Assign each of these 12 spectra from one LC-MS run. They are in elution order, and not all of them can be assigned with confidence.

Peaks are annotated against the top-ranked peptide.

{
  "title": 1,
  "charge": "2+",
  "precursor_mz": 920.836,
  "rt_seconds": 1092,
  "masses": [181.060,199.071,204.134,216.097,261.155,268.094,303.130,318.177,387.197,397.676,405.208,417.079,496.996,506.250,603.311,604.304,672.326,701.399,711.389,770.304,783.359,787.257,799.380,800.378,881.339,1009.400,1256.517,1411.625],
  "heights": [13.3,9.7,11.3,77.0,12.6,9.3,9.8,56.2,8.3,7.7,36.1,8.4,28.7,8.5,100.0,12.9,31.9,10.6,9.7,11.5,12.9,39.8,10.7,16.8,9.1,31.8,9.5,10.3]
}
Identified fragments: 199.07 -> b2-17, 204.13 -> y2, 216.10 -> b2, 261.16 -> y3, 303.13 -> b3, 318.18 -> y4, 387.20 -> y5-18, 405.21 -> y5, 506.25 -> y6, 603.31 -> y7, 672.33 -> y8-98, 770.30 -> y8, 800.38 -> y9-98, 881.34 -> y9-17, 1009.40 -> y10-17, 1256.52 -> y12
Best hit: SQSS(ph)DTEQQS(ph)PTSGGGK, 0.75; alternatively SQS(ph)SDTEQQS(ph)PTSGGGK, 0.15; alternatively SQSSDT(ph)EQQS(ph)PTSGGGK, 0.10
Too few site-determining ions to place the modification firmly.

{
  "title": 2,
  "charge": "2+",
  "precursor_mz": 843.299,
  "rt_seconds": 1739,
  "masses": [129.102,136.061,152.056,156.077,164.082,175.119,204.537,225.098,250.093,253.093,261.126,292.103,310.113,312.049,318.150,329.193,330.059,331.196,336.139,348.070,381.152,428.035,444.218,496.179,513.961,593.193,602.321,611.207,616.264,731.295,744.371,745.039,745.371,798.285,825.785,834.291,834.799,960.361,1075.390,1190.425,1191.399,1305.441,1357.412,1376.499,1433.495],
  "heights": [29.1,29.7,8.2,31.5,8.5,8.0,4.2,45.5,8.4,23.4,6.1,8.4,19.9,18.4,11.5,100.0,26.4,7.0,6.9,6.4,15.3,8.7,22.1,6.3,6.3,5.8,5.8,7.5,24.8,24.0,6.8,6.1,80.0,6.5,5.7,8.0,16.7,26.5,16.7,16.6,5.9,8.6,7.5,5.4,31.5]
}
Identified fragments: 175.12 -> y1, 292.10 -> b2-18, 310.11 -> b2, 834.29 -> p-18^2, 834.80 -> p-17^2, 1190.43 -> y9, 1376.50 -> y10
Best hit: KT(ph)WEDIEDS(ph)SC(cam)R, 0.35; alternatively KTWEDIEDS(ph)S(ph)C(cam)R, 0.30; alternatively KT(ph)WEDIEDSS(ph)C(cam)R, 0.25
Too few site-determining ions to place the modification firmly.

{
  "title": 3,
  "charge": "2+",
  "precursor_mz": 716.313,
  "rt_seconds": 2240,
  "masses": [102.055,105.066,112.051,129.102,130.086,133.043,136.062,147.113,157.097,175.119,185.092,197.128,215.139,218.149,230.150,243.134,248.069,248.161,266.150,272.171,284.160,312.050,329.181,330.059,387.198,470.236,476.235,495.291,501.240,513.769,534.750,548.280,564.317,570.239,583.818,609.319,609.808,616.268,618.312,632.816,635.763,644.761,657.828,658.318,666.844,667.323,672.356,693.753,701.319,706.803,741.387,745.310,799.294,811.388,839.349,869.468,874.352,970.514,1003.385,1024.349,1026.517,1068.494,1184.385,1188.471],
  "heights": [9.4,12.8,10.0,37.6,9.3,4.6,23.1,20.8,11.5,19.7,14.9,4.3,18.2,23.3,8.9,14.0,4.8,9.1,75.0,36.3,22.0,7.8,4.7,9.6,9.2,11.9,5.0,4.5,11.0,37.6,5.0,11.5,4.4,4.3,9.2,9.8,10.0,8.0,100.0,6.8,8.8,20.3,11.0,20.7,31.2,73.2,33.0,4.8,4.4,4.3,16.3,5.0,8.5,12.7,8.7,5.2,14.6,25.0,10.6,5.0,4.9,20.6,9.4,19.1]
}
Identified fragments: 102.06 -> imm E, 129.10 -> y1-18, 130.09 -> y1-17, 147.11 -> y1, 218.15 -> y2, 266.15 -> b3-98, 329.18 -> y3-18, 476.24 -> y4, 495.29 -> b5-98, 534.75 -> y9^2, 583.82 -> y11-98^2, 632.82 -> y11^2, 667.32 -> p-98^2, 672.36 -> y6, 839.35 -> y7, 869.47 -> y8-98, 970.51 -> y9-98, 1068.49 -> y9
Best hit: S(ph)PVTKS(ph)PVEEAK, 0.99

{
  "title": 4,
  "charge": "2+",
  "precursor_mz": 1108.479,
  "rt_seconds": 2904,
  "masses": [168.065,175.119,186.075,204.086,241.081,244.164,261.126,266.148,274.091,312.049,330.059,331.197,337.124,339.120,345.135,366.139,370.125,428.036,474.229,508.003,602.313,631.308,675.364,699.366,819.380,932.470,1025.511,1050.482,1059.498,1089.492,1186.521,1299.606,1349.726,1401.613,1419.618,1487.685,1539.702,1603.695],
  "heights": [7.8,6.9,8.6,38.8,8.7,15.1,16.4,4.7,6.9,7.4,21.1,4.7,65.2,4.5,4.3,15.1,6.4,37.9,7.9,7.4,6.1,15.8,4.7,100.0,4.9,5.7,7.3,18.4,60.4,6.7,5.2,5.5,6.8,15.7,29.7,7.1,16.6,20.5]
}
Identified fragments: 244.16 -> y2, 331.20 -> y3, 602.31 -> y6, 631.31 -> b6, 699.37 -> y7, 819.38 -> b8, 932.47 -> b9, 1059.50 -> p-98^2, 1186.52 -> y12-98, 1299.61 -> y13-98, 1419.62 -> b14-98, 1487.69 -> y15-98
Best hit: KSASQESTLSDDST(ph)PPSSSPK, 0.35; alternatively KSASQESTLS(ph)DDSTPPSSSPK, 0.35; alternatively KSASQESTLSDDS(ph)TPPSSSPK, 0.20
Too few site-determining ions to place the modification firmly.

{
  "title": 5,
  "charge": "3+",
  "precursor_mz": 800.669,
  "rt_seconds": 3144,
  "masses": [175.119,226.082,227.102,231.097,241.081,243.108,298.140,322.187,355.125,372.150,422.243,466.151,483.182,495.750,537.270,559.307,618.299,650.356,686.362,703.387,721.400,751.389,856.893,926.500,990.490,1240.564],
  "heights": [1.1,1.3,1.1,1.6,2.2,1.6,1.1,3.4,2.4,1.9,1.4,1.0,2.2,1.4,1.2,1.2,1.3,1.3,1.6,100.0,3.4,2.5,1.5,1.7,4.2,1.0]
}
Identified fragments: 231.10 -> a2, 241.08 -> b2-18, 355.13 -> b3-18, 422.24 -> y3, 483.18 -> b4-18, 495.75 -> y8^2, 537.27 -> y4, 650.36 -> y5, 926.50 -> y8-64, 990.49 -> y8
Best hit: EENQAGPEATTS(ph)DPQDLDM(ox)KK, 0.30; alternatively EENQAGPEATT(ph)SDPQDLDM(ox)KK, 0.15; alternatively EENQAGPEAT(ph)TSDPQDLDM(ox)KK, 0.15
Too few site-determining ions to place the modification firmly.

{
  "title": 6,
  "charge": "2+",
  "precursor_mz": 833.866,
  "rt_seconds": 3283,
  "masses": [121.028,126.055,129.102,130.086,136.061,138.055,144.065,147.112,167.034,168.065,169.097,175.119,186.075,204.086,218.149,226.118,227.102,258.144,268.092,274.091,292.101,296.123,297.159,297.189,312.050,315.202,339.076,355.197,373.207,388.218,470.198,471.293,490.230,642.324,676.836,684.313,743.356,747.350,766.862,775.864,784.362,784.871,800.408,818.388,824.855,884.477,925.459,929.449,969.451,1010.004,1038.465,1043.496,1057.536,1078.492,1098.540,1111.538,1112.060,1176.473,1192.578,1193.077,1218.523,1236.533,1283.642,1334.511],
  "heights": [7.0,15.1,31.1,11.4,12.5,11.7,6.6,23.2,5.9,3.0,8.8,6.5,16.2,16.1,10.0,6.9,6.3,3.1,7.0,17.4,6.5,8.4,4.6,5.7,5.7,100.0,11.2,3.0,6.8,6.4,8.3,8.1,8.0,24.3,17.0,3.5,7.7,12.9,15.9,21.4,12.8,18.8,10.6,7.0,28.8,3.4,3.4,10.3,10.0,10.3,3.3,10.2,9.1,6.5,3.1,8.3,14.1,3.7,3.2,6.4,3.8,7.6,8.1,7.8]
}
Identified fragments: 129.10 -> y1-18, 130.09 -> y1-17, 147.11 -> y1, 218.15 -> y2, 297.19 -> y3-18, 315.20 -> y3, 355.20 -> internal-PEK, 471.29 -> y5, 642.32 -> y12^2, 676.84 -> y13-98^2, 684.31 -> internal-PEKEAE, 784.87 -> p-98^2, 800.41 -> y8, 824.86 -> p-18^2, 929.45 -> y9, 1057.54 -> y10, 1283.64 -> y12, 1334.51 -> b12-18
Best hit: ESS(ph)PEKEAEEGVPAK, 0.95

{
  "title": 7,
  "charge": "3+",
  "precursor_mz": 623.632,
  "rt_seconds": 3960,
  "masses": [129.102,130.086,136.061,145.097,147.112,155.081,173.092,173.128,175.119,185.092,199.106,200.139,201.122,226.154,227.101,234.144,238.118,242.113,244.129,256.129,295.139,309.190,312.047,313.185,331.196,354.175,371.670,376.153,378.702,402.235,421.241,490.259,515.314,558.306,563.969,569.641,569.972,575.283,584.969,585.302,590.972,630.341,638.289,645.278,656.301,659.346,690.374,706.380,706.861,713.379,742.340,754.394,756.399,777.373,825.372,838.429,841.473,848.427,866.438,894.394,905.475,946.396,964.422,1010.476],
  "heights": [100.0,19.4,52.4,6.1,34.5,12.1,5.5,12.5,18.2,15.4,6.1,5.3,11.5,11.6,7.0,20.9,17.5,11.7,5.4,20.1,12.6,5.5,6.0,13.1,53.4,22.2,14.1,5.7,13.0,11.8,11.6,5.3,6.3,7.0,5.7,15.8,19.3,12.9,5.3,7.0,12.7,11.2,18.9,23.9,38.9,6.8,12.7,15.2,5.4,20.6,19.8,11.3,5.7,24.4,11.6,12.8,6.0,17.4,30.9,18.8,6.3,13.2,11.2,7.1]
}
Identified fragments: 129.10 -> y1-18, 130.09 -> y1-17, 147.11 -> y1, 234.14 -> y2, 238.12 -> internal-APS-18, 256.13 -> internal-APS, 313.19 -> y3-18, 331.20 -> y3, 376.15 -> internal-M(ox)DL, 402.24 -> y4, 515.31 -> y5, 558.31 -> y10^2, 590.97 -> p-98^3, 630.34 -> y6, 656.30 -> b6-98, 706.38 -> y13-98^2, 713.38 -> y7-64, 777.37 -> y7, 841.47 -> y8-64, 866.44 -> b8-98, 905.48 -> y8, 946.40 -> b8-18, 964.42 -> b8
Best hit: ETERAS(ph)PIKM(ox)DLAPSK, 0.98

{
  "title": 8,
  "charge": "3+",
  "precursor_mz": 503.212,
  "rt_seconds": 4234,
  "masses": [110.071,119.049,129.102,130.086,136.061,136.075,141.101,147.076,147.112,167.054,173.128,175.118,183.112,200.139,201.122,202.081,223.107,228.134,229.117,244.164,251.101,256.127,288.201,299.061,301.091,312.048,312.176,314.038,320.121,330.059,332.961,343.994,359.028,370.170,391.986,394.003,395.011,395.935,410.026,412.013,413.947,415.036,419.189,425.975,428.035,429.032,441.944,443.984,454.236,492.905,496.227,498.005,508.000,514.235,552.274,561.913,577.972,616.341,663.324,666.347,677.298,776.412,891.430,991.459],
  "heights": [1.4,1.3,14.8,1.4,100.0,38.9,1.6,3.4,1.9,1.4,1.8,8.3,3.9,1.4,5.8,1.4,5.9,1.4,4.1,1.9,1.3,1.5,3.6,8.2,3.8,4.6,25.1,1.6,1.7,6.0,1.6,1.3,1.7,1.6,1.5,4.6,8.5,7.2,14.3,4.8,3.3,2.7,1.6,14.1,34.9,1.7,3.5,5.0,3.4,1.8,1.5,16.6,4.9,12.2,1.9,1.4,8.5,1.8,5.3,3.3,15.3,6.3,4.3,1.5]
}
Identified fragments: 110.07 -> imm H, 136.08 -> imm Y, 175.12 -> y1, 223.11 -> a2, 251.10 -> b2, 312.18 -> y2, 320.12 -> b3-98, 419.19 -> b4-98, 496.23 -> y8^2, 514.24 -> y4, 677.30 -> y5, 991.46 -> y8
Best hit: YSS(ph)VSNIYSDHR, 0.85; alternatively YS(ph)SVSNIYSDHR, 0.10
Too few site-determining ions to place the modification firmly.

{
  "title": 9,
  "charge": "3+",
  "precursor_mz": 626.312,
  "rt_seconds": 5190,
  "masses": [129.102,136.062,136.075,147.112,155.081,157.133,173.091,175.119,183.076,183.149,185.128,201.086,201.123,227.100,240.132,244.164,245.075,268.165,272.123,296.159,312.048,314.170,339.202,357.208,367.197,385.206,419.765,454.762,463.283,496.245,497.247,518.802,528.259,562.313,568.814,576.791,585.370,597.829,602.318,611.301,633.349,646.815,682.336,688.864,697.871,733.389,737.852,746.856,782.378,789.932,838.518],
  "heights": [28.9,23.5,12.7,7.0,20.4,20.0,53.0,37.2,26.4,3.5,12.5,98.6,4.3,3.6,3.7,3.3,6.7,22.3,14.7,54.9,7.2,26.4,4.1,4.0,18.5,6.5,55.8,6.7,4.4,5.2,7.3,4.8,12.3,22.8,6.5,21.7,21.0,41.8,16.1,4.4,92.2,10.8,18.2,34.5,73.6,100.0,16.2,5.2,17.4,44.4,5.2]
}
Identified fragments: 157.13 -> internal-AL-28, 173.09 -> a2, 175.12 -> y1, 183.08 -> b2-18, 185.13 -> internal-AL, 201.09 -> b2, 272.12 -> internal-AEA, 296.16 -> b3-18, 314.17 -> b3, 367.20 -> b4-18, 385.21 -> b4, 419.77 -> y7^2, 518.80 -> y9-98^2, 562.31 -> y10-98^2, 585.37 -> y5, 597.83 -> y11-98^2, 611.30 -> y10^2, 633.35 -> y12-98^2, 646.82 -> y11^2, 682.34 -> y12^2, 697.87 -> y13-98^2, 733.39 -> y14-98^2, 737.85 -> y13-18^2, 746.86 -> y13^2, 782.38 -> y14^2, 789.93 -> y15-98^2, 838.52 -> y7
Best hit: EALAEAASES(ph)PRPTLVR, 0.55; alternatively EALAEAAS(ph)ESPRPTLVR, 0.45
Too few site-determining ions to place the modification firmly.

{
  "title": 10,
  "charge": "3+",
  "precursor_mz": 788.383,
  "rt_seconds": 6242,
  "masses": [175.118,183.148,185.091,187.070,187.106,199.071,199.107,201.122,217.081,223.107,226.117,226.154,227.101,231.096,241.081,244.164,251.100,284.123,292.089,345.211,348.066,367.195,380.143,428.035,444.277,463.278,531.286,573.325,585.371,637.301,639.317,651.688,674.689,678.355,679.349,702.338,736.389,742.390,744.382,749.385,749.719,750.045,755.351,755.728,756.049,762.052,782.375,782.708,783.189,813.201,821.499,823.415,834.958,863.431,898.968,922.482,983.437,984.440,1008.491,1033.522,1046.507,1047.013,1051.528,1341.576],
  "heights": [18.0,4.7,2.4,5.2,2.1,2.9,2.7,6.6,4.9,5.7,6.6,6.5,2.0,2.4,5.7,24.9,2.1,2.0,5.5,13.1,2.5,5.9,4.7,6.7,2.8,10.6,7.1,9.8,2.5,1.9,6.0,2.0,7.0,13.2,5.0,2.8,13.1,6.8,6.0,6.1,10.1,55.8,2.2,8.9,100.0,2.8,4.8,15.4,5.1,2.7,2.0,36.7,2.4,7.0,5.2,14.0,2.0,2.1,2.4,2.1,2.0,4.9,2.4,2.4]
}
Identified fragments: 175.12 -> y1, 463.28 -> y8^2, 585.37 -> y5, 651.69 -> y18^3, 742.39 -> y14^2, 755.73 -> p-98^3, 782.38 -> p-18^3, 782.71 -> p-17^3, 821.50 -> y7-17, 898.97 -> y17^2, 1051.53 -> y19-18^2
Best hit: ENS(ph)REALAEAASESPRPTLVR, 0.85

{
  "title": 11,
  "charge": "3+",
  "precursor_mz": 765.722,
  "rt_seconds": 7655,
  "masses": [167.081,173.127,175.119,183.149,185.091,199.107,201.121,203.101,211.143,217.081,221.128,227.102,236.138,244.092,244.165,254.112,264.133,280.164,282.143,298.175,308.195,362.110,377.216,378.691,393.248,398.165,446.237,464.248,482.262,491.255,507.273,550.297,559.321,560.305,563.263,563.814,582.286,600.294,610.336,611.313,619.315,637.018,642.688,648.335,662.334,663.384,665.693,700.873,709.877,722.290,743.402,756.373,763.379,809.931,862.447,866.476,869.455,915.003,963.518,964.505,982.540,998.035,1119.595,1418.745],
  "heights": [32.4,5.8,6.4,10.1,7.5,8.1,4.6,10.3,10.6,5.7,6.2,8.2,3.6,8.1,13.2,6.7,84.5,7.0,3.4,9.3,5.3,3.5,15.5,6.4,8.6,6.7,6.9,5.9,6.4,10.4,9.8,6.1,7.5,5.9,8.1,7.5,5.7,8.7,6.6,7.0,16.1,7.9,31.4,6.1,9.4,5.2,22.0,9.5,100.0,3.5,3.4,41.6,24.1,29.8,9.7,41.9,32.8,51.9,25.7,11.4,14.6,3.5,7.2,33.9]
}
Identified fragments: 173.13 -> internal-LS-28, 175.12 -> y1, 183.15 -> internal-PL-28, 185.09 -> b2-18, 199.11 -> internal-PT, 201.12 -> internal-LS, 203.10 -> b2, 211.14 -> internal-PL, 280.16 -> internal-PLS-18, 298.18 -> internal-PLS, 308.20 -> internal-PPL, 362.11 -> internal-S(ph)PP, 378.69 -> y7^2, 491.26 -> y5, 550.30 -> internal-PTTHL, 560.31 -> y10^2, 619.32 -> y6, 642.69 -> y18^3, 663.38 -> internal-PTTHLI, 700.87 -> y13-18^2, 709.88 -> y13^2, 756.37 -> y7, 809.93 -> y15^2, 866.48 -> y16^2, 869.46 -> y8, 915.00 -> y17^2, 963.52 -> y18^2, 982.54 -> y9, 998.04 -> y19-98^2, 1119.60 -> y10, 1418.75 -> y13
Best hit: TTS(ph)PPLSIPTTHLIHQTAGSR, 0.90

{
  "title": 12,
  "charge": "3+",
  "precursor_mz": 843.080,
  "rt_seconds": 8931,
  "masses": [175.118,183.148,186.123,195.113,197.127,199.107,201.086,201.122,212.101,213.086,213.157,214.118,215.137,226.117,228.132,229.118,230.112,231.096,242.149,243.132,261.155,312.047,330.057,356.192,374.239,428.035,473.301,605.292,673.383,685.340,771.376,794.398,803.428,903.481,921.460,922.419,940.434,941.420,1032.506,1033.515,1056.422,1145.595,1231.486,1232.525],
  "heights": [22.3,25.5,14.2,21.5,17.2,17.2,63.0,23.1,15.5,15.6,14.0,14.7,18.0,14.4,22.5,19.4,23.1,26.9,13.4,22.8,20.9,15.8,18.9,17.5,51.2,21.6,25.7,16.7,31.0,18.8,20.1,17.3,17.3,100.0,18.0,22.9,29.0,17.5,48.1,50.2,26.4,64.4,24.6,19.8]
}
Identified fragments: 197.13 -> b2-18, 215.14 -> b2, 261.16 -> y2, 356.19 -> internal-QLN, 374.24 -> y3, 473.30 -> y4, 673.38 -> y6, 903.48 -> y8, 1032.51 -> y9, 1033.52 -> y9 iso1, 1056.42 -> b9, 1145.60 -> y10
Best hit: LTQTS(ph)STEQLNVLETEAEVLNK, 0.35; alternatively LTQTSS(ph)TEQLNVLETEAEVLNK, 0.25; alternatively LTQT(ph)SSTEQLNVLETEAEVLNK, 0.15; alternatively LTQTSST(ph)EQLNVLETEAEVLNK, 0.10
Too few site-determining ions to place the modification firmly.

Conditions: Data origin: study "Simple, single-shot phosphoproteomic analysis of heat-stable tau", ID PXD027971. Species in the dataset: Macaca mulatta and Rattus norvegicus. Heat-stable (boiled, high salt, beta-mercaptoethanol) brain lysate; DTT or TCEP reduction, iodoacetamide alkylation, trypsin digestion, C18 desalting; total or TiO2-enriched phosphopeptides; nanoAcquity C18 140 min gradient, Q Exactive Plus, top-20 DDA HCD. Experimental condition: material: dorsolateral prefrontal cortex; time: 15.5 years of age; age group: young; extract: heat-stable fraction, TiO2 phosphopeptide enrichment. The protease here was trypsin.